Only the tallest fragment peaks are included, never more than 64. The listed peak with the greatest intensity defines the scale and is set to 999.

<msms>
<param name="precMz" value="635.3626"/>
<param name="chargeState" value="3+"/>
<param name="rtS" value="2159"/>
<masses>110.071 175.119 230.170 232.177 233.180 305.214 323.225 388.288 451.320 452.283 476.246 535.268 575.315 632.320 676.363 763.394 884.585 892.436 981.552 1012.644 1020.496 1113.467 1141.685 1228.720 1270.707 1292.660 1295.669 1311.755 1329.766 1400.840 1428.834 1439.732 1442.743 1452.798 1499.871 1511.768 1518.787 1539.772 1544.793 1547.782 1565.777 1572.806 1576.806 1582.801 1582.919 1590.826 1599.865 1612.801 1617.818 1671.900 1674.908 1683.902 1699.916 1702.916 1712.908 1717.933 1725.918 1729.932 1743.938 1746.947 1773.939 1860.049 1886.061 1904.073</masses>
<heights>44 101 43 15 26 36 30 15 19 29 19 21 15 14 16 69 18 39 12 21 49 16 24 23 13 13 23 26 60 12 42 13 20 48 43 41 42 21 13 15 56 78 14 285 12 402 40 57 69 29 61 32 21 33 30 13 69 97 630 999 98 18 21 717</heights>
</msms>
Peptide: [TMTpro]-FK[TMTpro]QESTVATER (99%)
Formula: C71[13C]14H140N18[15N]4O26
Cleavages seen: 9 of 10
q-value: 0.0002
Measured neutral mass: 1903.066 Da
Identified fragments:
y1: 175.119
y4: 476.246
y5: 575.315
y6: 676.363
y7: 763.394
y8: 892.436
y9: 1020.496
y10: 1452.798
b1: 452.283
b2: 884.585
b3: 1012.644
b4: 1141.685
b5: 1228.720
b6: 1329.766
b7: 1428.834
b8: 1499.871
b6-H2O: 1311.755
b9-H2O: 1582.919
a7: 1400.840
prec: 1904.073
intact tag: 305.214

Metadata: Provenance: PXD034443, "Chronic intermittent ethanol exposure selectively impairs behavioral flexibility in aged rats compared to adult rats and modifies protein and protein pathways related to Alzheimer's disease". In terms of species, the sample is from Rattus norvegicus. Sample conditions: material: hippocampus; time: aged (70 weeks old at start); tmt mix: ethanol gavage and water gavage rats; fraction: 8. The digestion used trypsin. Instrument | Q Exactive HF.